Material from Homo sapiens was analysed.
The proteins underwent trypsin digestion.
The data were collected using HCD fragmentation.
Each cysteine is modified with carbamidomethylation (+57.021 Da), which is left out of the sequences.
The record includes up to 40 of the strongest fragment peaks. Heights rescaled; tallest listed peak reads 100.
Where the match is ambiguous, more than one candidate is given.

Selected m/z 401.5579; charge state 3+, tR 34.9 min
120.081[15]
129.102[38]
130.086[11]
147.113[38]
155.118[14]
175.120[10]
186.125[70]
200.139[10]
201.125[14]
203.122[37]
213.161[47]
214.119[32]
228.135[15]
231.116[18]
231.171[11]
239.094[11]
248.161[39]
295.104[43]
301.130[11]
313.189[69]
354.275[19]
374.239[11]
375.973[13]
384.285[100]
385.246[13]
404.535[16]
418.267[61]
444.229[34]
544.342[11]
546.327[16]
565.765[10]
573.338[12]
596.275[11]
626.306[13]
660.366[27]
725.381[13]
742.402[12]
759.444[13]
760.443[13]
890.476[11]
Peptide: NVVMVNQGLTK
Est. probability: 99%
Mods: none
Explained intensity: 54%
From protein: G2/mitotic-specific cyclin-B1 (CCNB1, P14635)
Residues: 386-396
Species: Homo sapiens
Order not fixed by the main ion series: N1-V2, G8-L9
Peak annotations:
m/z 186.13: a(2)
m/z 313.19: b(3)
m/z 418.27: y(4)
m/z 248.16: y(2)
m/z 147.11: y(1)
m/z 129.10: y(1)-H2O
m/z 203.12: internal VM-CO
m/z 444.23: b(4)
m/z 214.12: b(2)
m/z 660.37: y(6)
m/z 231.12: internal VM
m/z 546.33: y(5)
m/z 201.13: y(4)-NH3++
m/z 759.44: y(7)
m/z 890.48: y(8)
m/z 130.09: y(1)-NH3